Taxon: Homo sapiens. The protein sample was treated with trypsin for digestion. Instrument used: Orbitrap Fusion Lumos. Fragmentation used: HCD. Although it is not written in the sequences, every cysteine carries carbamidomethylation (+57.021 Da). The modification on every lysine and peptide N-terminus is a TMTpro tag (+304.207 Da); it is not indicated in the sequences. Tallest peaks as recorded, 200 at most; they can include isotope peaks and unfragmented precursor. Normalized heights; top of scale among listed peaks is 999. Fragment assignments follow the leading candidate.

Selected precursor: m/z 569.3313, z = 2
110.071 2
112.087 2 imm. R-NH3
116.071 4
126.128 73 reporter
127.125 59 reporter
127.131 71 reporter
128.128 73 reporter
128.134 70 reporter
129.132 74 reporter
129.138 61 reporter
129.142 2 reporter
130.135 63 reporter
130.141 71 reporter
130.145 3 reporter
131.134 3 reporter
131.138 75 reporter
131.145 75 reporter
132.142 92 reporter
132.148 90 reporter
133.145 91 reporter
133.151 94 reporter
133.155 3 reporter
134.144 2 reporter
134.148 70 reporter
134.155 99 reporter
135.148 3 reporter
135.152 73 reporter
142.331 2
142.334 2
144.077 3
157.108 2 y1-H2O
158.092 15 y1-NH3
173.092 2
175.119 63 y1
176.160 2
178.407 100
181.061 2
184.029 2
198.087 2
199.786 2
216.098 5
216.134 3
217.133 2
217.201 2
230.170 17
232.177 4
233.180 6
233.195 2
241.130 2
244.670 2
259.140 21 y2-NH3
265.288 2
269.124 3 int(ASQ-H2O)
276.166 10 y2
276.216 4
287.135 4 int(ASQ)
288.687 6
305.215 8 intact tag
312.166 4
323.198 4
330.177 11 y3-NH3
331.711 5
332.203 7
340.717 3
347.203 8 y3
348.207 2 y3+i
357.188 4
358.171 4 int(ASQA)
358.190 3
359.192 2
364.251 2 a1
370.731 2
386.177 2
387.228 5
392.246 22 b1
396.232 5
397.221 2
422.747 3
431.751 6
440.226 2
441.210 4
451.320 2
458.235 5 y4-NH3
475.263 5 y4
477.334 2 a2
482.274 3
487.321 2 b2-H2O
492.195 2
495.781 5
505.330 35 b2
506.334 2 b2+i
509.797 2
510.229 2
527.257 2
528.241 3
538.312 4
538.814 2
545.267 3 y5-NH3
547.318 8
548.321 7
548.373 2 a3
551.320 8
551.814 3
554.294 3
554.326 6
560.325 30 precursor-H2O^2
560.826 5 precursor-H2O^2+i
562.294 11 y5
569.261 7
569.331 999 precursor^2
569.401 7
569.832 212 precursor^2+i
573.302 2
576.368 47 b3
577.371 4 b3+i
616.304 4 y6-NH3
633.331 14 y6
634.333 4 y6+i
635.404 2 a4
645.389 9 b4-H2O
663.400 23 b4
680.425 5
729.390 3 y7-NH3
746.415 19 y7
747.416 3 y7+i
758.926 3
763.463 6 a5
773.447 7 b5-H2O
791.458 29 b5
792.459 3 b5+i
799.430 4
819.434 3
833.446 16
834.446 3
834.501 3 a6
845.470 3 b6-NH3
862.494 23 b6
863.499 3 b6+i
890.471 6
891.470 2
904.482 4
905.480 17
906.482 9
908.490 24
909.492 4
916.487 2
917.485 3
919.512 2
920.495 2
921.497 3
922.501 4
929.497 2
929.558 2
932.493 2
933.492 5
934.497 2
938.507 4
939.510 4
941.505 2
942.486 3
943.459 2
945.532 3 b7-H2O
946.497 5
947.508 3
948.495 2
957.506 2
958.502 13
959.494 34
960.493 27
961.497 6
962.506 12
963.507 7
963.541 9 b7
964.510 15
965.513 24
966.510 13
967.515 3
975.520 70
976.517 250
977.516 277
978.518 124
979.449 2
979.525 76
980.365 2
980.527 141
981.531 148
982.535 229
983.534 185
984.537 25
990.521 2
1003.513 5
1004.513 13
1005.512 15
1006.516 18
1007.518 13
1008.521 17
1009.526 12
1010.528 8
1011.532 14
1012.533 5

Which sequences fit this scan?
SLASQATR 99%

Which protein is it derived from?
ADP-ribosylation factor GTPase-activating protein 3 (ARFGAP3, Q9NP61), residues 119 to 126.

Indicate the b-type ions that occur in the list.
b1, b2, b3, b4, b5, b6 and b7.

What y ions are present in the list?
y1, y2, y3, y4, y5, y6 and y7.